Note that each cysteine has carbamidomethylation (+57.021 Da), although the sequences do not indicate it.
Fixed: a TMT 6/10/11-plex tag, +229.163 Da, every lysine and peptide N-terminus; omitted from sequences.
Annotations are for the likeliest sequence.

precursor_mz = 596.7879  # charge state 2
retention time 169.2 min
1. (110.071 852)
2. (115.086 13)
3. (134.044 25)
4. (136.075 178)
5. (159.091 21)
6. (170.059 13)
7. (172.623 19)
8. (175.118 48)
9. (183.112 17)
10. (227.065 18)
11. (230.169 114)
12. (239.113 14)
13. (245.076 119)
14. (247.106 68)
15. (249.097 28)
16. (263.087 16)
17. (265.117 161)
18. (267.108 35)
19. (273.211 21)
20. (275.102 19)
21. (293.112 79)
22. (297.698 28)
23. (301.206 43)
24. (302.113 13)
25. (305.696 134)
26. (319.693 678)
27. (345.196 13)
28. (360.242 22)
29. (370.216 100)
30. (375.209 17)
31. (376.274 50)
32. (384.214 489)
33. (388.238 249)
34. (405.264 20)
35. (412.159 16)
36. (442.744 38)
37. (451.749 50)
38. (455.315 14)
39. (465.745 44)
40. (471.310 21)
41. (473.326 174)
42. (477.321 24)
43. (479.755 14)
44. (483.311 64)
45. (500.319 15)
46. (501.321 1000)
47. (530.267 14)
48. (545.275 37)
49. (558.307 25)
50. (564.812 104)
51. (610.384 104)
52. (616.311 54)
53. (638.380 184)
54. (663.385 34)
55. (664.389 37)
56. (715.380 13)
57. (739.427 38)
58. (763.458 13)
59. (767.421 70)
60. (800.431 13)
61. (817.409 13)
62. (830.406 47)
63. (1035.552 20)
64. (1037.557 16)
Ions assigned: 134.044 -> y1 +D, 263.087 -> y2 +E, 301.206 -> b1 +A, 388.238 -> b2 +S, 501.321 -> b3 +L, 638.380 -> b4 +H, 319.693 -> b4++, 767.421 -> b5 +E, 384.214 -> b5++, 465.745 -> b6++ +Y, 530.267 -> b7++ +E, 245.076 -> y2-H2O, 483.311 -> b3-H2O, 375.209 -> b5-H2O++, 273.211 -> a1, 360.242 -> a2, 473.326 -> a3, 610.384 -> a4, 739.427 -> a5, 239.113 -> internal HE-CO, 249.097 -> internal HE-H2O, 265.117 -> internal EY-CO, 267.108 -> internal HE, 275.102 -> internal EY-H2O, 293.112 -> internal EY, 110.071 -> imm. H, 136.075 -> imm. Y, 230.169 -> whole tag
Call: ASLHEYED [0.99]
Formula: C49[13C]4H78N11[15N]O19
Calculated mass: 1191.5611 Da
Mass error: +0.1 ppm
Bond coverage: 7 of 7
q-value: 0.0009

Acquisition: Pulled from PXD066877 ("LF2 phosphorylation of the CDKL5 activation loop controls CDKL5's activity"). This sample is of Chlamydomonas reinhardtii origin. The sample: method: TMT 6-plex, Q Exactive Plus. enzyme=trypsin. Fragmentation | HCD.